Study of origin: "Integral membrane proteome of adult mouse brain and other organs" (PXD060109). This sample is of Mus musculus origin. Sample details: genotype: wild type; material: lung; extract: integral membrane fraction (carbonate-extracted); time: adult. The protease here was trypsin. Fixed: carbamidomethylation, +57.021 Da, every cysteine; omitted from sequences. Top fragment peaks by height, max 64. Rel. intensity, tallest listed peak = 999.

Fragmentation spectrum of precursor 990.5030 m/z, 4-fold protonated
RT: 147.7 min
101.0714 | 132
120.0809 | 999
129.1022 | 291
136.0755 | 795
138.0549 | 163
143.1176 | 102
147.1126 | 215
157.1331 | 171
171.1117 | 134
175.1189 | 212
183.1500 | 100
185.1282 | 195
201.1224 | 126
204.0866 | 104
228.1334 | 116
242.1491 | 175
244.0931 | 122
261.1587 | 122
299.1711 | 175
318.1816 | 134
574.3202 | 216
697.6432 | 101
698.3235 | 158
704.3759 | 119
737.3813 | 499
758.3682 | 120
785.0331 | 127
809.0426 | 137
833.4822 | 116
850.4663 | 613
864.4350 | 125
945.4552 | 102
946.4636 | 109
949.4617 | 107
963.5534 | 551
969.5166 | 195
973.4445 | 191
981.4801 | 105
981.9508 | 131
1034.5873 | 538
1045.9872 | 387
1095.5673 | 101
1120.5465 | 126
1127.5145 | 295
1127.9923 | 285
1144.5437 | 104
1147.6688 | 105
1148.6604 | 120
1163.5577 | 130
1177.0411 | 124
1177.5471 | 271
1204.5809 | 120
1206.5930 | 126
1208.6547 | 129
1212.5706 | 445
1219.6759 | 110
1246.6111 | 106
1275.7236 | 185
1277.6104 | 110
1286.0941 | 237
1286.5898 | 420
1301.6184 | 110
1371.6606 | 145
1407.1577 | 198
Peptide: LMDDLDRNKDQEVNFQEYVAFLGALALIYNEALK - 90%
Modifications: none | Calculated monoisotopic mass: 3957.9823 Da | Backbone bonds with an ion: 14 of 33 | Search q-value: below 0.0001 | Protein match: Protein S100-A6 (S100a6, P14069) | Position in protein: 56-89 | Species: Mus musculus | Observed mass: 3957.983 Da | Order not fixed by the main ion series: L1-N8, K9-E17, G23-A24, N30-L33
Fragment assignments: 101.0714 is imm Q; 120.0809 is imm F; 129.1022 is y1-H2O+; 136.0755 is imm Y; 143.1176 is internal-VA-CO; 147.1126 is y1+; 157.1331 is internal-AL-CO; 171.1117 is internal-VA; 185.1282 is internal-AL; 242.1491 is internal-LGA; 244.0931 is internal-DQ; 261.1587 is internal-FL; 318.1816 is internal-VAF; 574.3202 is y5+; 697.6432 is b17+++; 737.3813 is y6+; 785.0331 is b19+++; 850.4663 is y7+; 963.5534 is y8+; 973.4445 is b8+; 1034.5873 is y9+; 1045.9872 is b17++; 1127.5145 is b18++; 1147.6688 is y10+; 1177.0411 is b19++; 1177.5471 is b19++ 13C; 1212.5706 is b20++; 1275.7236 is y12+; 1286.0941 is b21++; 1286.5898 is b21++ 13C